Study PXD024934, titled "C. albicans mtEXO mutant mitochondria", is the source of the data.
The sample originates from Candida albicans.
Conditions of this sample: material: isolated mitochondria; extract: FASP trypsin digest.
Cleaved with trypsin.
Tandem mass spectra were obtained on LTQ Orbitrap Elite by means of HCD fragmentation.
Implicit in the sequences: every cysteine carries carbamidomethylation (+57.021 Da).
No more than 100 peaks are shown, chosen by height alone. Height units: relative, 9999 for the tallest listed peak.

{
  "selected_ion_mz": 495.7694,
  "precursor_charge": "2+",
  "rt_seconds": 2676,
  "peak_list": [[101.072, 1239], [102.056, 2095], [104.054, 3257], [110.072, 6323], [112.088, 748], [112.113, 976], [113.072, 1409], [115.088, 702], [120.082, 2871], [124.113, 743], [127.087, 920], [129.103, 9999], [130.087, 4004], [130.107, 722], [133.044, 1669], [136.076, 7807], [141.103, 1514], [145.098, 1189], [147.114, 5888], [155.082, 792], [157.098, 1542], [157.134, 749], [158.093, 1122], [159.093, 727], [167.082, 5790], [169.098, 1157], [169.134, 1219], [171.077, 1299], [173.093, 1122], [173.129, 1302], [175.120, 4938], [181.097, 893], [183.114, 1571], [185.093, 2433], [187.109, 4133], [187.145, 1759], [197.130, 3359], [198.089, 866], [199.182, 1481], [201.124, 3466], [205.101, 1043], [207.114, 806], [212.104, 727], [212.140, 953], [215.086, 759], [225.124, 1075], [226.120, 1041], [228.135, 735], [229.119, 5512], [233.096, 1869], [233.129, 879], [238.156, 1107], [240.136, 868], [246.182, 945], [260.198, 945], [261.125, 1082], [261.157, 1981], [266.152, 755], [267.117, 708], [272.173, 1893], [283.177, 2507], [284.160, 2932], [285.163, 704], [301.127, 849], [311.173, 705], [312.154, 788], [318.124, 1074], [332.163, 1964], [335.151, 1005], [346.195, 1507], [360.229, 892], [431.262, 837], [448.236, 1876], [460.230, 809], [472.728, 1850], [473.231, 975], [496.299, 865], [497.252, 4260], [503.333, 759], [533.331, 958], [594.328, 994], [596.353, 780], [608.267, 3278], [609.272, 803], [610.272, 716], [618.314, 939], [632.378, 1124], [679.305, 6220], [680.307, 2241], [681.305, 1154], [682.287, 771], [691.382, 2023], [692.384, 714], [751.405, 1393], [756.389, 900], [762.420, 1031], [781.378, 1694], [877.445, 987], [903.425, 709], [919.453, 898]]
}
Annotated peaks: 147.114 -> y1 +K; 261.157 -> y2 +N; 360.229 -> y3 +V; 431.262 -> y4 +A; 594.328 -> y5 +Y; 691.382 -> y6 +P; 346.195 -> y6^2+; 762.420 -> y7 +A; 877.445 -> y8 +D; 229.119 -> b2 +ID; 129.103 -> y1-H2O; 130.087 -> y1-NH3; 201.124 -> a2; 332.163 -> int APY; 136.076 -> imm(Y); 130.107 -> y1-H2O 13C; 692.384 -> y6 13C
Best match: IDAPYAVNK
Match confidence: high, 99%
Modified residues: none; Source protein: leucine--tRNA ligase (CDC60, A0A1D8PS12); Location: 385-393; Taxon: Candida albicans; Observed mass: 989.524 Da